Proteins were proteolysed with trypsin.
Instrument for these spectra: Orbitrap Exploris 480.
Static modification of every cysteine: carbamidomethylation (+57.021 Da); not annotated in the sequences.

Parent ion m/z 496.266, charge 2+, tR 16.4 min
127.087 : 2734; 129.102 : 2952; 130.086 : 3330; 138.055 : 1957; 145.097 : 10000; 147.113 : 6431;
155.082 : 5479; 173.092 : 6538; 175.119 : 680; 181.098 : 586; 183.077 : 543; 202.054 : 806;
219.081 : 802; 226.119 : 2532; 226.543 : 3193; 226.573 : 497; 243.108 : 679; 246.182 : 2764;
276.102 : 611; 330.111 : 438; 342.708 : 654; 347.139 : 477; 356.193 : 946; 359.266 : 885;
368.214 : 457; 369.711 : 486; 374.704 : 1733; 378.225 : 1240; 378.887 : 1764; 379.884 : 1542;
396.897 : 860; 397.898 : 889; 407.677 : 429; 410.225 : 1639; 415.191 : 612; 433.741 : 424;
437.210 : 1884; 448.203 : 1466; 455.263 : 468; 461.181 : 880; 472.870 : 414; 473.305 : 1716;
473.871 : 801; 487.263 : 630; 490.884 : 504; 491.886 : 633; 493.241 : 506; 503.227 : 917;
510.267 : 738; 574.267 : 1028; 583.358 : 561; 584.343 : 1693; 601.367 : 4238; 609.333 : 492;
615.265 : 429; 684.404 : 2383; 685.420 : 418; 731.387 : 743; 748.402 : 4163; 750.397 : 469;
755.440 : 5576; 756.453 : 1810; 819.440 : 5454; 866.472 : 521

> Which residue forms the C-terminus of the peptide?
Lysine [K].

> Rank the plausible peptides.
{"ATAM(ox)QNLVK": 0.99}

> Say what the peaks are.
y1-H2O (129.102), y1-NH3 (130.086), a2 (145.097), y1 (147.113), b2-H2O (155.082), b2 (173.092), AM(ox) internal (219.081), b3-H2O (226.119), QN internal (243.108), y2 (246.182), M(ox)Q internal (276.102), y6-CH4SO^2 (342.708), AM(ox)Q internal (347.139), QNL internal (356.193), y3 (359.266), y6^2 (374.704), y7-CH4SO^2 (378.225), y7^2 (410.225), QNLV internal (455.263), AM(ox)QN internal (461.181), y4 (473.305), parent-H2O^2 (487.263), M(ox)QNL internal (503.227), y5-NH3 (584.343), y5 (601.367), y6-CH4SO (684.404), y6 (748.402), y7-CH4SO (755.440), y7 (819.440)

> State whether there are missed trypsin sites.
Count: 0.

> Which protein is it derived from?
Beta-xylanase (DAEQUDRAFT_671794, A0A165PJZ2, Daedalea quercina), residues 221 to 229; it is shared, with other genes numbering 1.

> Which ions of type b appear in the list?
b2.